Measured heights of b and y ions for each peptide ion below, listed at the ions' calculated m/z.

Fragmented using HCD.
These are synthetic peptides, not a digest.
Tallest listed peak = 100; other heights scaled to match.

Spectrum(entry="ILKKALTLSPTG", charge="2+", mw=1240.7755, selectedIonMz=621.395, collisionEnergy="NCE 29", x=[177.09,227.18,274.14,361.17,441.31,474.26,483.37,484.83,508.31,533.36,554.40,564.85,575.30,583.88,667.49,688.39,768.53,881.62,887.52,968.65,1015.61], I=[7,8,100,23,3,1,2,3,6,8,4,6,3,9,10,1,6,14,5,41,8], ann=["y2","b2","y3","y4","b8++","y5","b4","b9++","y10++","b10++","b5","y11++","y6","b11++","b6","y7","b7","b8","y9","b9","y10"])

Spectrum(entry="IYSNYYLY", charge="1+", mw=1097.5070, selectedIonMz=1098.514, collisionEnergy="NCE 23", x=[277.15,295.17,364.19,458.23,478.23,621.29,641.29,735.33,804.36,917.44], I=[3,6,4,8,26,12,100,5,67,67], ann=["b2","y2","b3","y3","b4","y4","b5","y5","b6","b7"])

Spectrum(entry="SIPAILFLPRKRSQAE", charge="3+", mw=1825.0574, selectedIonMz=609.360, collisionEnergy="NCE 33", x=[148.06,201.12,486.27,542.81,616.35,672.89,729.43,764.95,804.49,813.48], I=[1,9,2,3,20,36,58,52,1,100], ann=["y1","b2","y8++","y9++","y10++","y11++","y12++","y13++","b14++","y14++"])

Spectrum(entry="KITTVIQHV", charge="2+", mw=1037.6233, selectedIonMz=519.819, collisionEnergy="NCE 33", x=[242.19,255.15,298.18,343.23,383.20,444.28,461.28,496.29,595.36,656.43,696.40,784.49,797.45,910.54,921.55], I=[17,100,3,6,22,2,12,25,14,11,22,22,91,23,2], ann=["b2","y2","y5++","b3","y3","b4","b8++","y4","y5","b6","y6","b7","y7","y8","b8"])

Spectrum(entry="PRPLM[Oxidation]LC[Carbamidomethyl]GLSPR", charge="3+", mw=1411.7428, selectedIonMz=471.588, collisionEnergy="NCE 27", x=[175.12,180.11,232.65,254.16,272.17,306.17,345.17,359.20,362.71,401.72,442.73,464.30,471.24,475.23,527.78,529.31,580.30,611.33,658.35,689.34,724.42,802.42,941.47,949.46], I=[3,1,4,18,7,68,14,25,16,3,13,18,9,1,2,100,8,34,4,51,21,24,4,1], ann=["y1","y3++","b4++","b2","y2","b5++","y6++","y3","b6++","y7++","b7++","b4","b8++","y8++","b9++","y5","y10++","b5","y11++","y6","b6","y7","b8","y8"])

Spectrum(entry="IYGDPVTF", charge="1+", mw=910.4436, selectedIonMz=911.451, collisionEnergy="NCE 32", x=[166.09,267.13,277.15,334.18,366.20,449.20,463.26,546.26,578.28,645.32,746.37,798.37], I=[7,86,37,10,3,66,100,26,4,33,11,4], ann=["y1","y2","b2","b3","y3","b4","y4","b5","y5","b6","b7","y7"])

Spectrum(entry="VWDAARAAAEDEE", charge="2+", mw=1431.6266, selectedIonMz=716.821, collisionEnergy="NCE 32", x=[148.06,277.10,286.15,392.13,401.18,421.22,456.74,472.22,521.17,578.77,592.21,699.36,734.28,770.39,841.43,890.39,912.47,961.42,1032.46,1041.51,1147.49,1156.54,1285.58,1333.57], I=[49,11,53,10,26,2,1,5,2,4,3,15,1,10,35,12,31,17,31,38,100,56,15,10], ann=["y1","y2","b2","y3","b3","b8++","b9++","b4","y4","b11++","y5","b6","y7","b7","b8","y8","b9","y9","y10","b10","y11","b11","b12","y12"])

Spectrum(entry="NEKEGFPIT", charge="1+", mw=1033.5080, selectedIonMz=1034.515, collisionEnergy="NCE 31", x=[244.09,330.20,372.19,477.27,501.23,558.25,705.32,791.43,802.37,915.46], I=[15,42,8,12,51,33,100,16,8,23], ann=["b2","y3","b3","y4","b4","b5","b6","y7","b7","b8"])

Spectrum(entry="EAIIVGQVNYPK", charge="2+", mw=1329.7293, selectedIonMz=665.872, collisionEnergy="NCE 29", x=[147.11,201.09,244.17,314.17,407.23,427.26,452.75,509.29,521.27,526.32,620.34,748.40,805.42,810.47,904.49,1017.57,1087.58,1130.66], I=[2,41,18,55,7,19,3,2,9,5,8,7,100,1,79,43,1,4], ann=["y1","b2","y2","b3","y3","b4","y8++","y9++","y4","b5","y5","y6","y7","b8","y8","y9","b10","y10"])

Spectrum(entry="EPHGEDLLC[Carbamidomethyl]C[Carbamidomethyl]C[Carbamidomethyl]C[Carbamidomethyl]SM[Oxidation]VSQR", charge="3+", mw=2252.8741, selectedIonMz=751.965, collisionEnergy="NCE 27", x=[175.12,303.18,362.18,390.21,442.19,446.21,489.28,522.21,526.23,602.22,636.31,682.24,686.26,723.35,778.34,883.38,891.42,1043.41,1051.45,1203.44,1211.48,1363.47], I=[28,21,6,100,5,6,47,28,17,34,22,60,7,74,52,84,75,73,37,62,8,23], ann=["y1","y2","y6++","y3","y7++","b8++","y4","y8++","b9++","y9++","y5","y10++","b11++","y6","b7","y7","b8","y8","b9","y9","b10","y10"])

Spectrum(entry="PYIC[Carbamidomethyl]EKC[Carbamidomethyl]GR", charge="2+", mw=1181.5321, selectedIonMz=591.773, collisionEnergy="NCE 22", x=[175.12,261.12,374.21,392.17,405.17,461.72,520.27,534.24,543.25,649.31,663.28,791.38,809.34,922.42,951.41,1085.49], I=[9,88,33,32,9,94,31,19,60,21,16,17,100,77,9,14], ann=["y1","b2","b3","y3","y6++","y7++","y4","b4","y8++","y5","b5","b6","y6","y7","b7","y8"])

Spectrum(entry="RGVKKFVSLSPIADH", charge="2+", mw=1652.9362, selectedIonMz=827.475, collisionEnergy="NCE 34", x=[156.08,271.10,313.20,342.14,441.29,451.78,455.22,551.84,552.28,569.39,600.37,639.31,656.91,692.43,716.46,749.94,815.53,839.43,902.56,1015.64,1102.67,1199.73,1312.81,1383.85,1498.87], I=[100,43,2,39,6,2,3,6,20,6,11,5,3,4,3,10,7,3,4,6,12,3,9,7,26], ann=["y1","y2","b3","y3","b4","b8++","y4","b10++","y5","b5","b11++","y6","b12++","b13++","b6","b14++","b7","y8","b8","b9","b10","b11","b12","b13","b14"])

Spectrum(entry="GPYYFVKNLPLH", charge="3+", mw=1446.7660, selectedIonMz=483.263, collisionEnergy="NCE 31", x=[155.08,156.08,183.61,269.16,318.14,361.22,366.21,410.76,479.30,481.21,484.29,565.82,593.34,628.28,647.35,695.88,721.44,727.34,820.50,967.57,1082.57,1130.64], I=[32,100,2,13,8,8,43,4,10,2,19,23,17,3,30,2,18,2,12,9,1,1], ann=["b2","y1","y3++","y2","b3","y6++","y3","y7++","y4","b4","y8++","y9++","y5","b5","y10++","y11++","y6","b6","y7","y8","b9","y9"])

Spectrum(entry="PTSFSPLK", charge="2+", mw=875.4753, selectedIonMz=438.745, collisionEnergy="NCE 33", x=[147.11,199.11,260.20,286.14,357.25,433.21,444.28,520.24,591.35,617.29,678.38,730.38,779.43], I=[37,22,13,5,97,3,37,22,13,5,72,1,100], ann=["y1","b2","y2","b3","y3","b4","y4","b5","y5","b6","y6","b7","y7"])